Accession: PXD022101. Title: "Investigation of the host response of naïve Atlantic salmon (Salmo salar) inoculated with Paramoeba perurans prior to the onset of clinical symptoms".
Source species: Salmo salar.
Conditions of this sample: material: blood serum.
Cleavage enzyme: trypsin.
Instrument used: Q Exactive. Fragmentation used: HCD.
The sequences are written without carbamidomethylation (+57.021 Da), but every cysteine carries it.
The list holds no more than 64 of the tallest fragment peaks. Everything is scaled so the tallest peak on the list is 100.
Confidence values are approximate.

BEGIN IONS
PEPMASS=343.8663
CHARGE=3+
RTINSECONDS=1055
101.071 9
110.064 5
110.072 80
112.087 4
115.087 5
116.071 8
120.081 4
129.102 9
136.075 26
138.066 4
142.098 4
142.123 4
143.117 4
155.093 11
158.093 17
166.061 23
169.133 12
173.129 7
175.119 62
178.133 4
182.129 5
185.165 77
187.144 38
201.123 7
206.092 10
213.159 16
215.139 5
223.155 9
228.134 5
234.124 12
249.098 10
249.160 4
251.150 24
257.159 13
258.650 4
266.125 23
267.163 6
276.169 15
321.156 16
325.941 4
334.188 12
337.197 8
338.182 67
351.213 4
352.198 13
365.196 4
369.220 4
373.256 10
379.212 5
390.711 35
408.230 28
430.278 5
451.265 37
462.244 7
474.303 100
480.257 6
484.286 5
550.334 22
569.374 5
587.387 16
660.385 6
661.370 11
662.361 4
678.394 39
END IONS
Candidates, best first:
1. TIHQVLYR, 99%
PTMs: none
Calculated mass: 1028.5767 Da
Matched intensity: 62%
Cleavages seen: 6 of 7
Interpreted peaks:
- y1, 175.12
- y2, 338.18
- y3, 451.27
- y4, 550.33
- y5, 678.39
- y6^2, 408.23
- b2, 215.14
- b3, 352.20
- b4, 480.26
- y1-NH3, 158.09
- y2-NH3, 321.16
- y5-NH3, 661.37
- b3-H2O, 334.19
- b4-H2O, 462.24
- a2, 187.14
- int(VL-CO), 185.17
- int(VL), 213.16
- int(IH-CO), 223.16
- int(QV), 228.13
- int(IH), 251.15
- int(HQ), 266.13
- int(HQV), 365.20
- int(IHQ), 379.21
- Q immonium, 101.07
- H immonium, 110.07
- R-NH3 immonium, 112.09
- Y immonium, 136.08